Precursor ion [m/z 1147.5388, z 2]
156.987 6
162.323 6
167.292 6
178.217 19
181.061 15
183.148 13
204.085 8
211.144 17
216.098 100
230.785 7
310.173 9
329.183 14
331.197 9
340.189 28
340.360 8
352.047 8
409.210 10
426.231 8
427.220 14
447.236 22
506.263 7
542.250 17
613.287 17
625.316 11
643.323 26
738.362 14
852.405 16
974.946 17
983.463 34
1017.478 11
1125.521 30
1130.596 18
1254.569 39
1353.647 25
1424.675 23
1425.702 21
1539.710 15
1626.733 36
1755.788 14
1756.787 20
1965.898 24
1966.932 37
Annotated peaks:
| m/z | ion |
|---|---|
| 216.098 | b2 |
| 1254.569 | y9 |
| 1966.932 | b17-H2O |
| 1626.733 | y13 |
| 983.463 | y16++ |
| 1125.521 | y8 |
| 340.189 | PLE internal |
| 1353.647 | y10 |
| 1965.898 | y16 |
| 1424.675 | y11 |
| 447.236 | y3 |
| 1756.787 | y14 iso1 |
| 542.250 | PLESD internal |
| 613.287 | PLESDA internal |
| 974.946 | y16-NH3++ |
| 211.144 | LP internal |
| 852.405 | y6 |
| 1539.710 | y12 |
| 1755.788 | y14 |
| 427.220 | PLES internal |
| 738.362 | y5 |
| 329.183 | b3 |
| 409.210 | b4-NH3 |
| 310.173 | y2 |
| 426.231 | b4 |
Likeliest peptide: SQLPLESDAVEC[Carbamidomethyl]LNYQHYK - very strong, 99%
Calculated monoisotopic mass: 2293.0685 Da
Cleavages seen: 14 of 18
Protein match: Heterogeneous nuclear ribonucleoprotein K (HNRNPK, P61978)
Residues: 121-139
Neutral mass: 2293.063 Da
Peptide ends: one end was not made by the enzyme
Order not shown by the fragments: S1-Q2, C12-L13, Y15-Q16, Y18-K19

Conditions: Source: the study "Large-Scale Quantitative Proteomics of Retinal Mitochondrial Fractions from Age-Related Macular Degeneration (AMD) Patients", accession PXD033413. This sample is of Homo sapiens origin. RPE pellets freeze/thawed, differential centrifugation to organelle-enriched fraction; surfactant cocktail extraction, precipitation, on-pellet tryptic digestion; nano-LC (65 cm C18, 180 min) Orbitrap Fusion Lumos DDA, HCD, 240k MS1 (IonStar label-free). Recorded for this sample: material: retinal pigment epithelium, organelle-enriched fraction; clinical group: early AMD (Minnesota Grading System stage 2). The protease used was trypsin. Instrument: Orbitrap Fusion Lumos.